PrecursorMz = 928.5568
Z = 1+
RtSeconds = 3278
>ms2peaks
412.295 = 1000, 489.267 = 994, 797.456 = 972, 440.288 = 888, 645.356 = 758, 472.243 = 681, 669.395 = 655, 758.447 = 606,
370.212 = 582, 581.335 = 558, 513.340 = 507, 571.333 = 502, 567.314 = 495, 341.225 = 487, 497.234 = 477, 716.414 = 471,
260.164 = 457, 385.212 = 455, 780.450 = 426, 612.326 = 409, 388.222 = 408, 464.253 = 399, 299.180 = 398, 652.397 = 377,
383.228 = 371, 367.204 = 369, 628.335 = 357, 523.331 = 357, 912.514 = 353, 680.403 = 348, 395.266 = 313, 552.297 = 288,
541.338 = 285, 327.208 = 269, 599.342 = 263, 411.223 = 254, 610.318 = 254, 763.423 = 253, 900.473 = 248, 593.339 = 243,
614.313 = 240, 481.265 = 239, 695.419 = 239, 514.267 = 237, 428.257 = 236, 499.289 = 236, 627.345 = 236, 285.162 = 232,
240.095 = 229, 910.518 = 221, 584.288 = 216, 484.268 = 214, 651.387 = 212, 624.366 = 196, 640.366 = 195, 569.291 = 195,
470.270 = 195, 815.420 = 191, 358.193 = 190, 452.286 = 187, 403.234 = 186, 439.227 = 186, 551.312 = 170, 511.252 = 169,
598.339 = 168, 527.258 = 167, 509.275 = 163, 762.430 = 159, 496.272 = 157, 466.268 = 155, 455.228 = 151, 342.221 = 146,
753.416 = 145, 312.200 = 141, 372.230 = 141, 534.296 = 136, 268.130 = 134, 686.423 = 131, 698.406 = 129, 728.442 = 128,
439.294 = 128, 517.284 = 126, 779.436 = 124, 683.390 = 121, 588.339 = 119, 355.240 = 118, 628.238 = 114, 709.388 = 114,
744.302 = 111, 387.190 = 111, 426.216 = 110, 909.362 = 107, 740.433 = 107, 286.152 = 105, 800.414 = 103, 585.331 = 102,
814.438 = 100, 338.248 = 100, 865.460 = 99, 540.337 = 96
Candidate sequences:
- GLLGVTQQL	very high, 99%
Mods: none
Elemental formula: C41H73N11O13
Matched intensity: 38%
Cleavages seen: 7 of 8
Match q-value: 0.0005
Neutral mass: 927.550 Da
Peak annotations: 412.295 [a5], 489.267 [y4], 797.456 [b8], 440.288 [b5], 645.356 [y6], 472.243 [y4-NH3], 669.395 [b7], 758.447 [y7], 370.212 [y3-H2O], 513.340 [a6], 341.225 [b4], 260.164 [y2], 388.222 [y3], 628.335 [y6-NH3], 523.331 [b6-H2O], 541.338 [b6], 627.345 [y6-H2O], 651.387 [b7-H2O], 779.436 [b8-H2O], 588.339 [y5], 740.433 [y7-H2O]

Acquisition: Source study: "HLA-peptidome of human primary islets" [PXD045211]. Derived from Homo sapiens. Undigested sample; no protease applied. The instrument was timsTOF SCP.